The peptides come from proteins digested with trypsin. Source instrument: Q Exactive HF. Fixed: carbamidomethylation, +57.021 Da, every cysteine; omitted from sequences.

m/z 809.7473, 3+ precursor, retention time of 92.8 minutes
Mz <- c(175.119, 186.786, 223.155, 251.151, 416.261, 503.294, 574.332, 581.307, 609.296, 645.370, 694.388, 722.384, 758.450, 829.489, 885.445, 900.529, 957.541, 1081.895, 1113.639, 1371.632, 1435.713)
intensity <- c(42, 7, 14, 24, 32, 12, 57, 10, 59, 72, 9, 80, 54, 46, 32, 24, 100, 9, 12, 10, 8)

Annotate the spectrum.
175.12  y1 +R
416.26  y4 +GLA
503.29  y5 +S
574.33  y6 +A
645.37  y7 +A
758.45  y8 +I
829.49  y9 +A
900.53  y10 +A
957.54  y11 +G
1113.64  y13 +GV
251.15  b2 +HI
609.30  b6
722.38  b7 +I
885.45  b8 +Y
1371.63  b13
223.16  a2
581.31  a6
694.39  a7

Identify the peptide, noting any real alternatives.
* HIDTAAIYGNEEGVGAAIAASGLAR, confident, 99%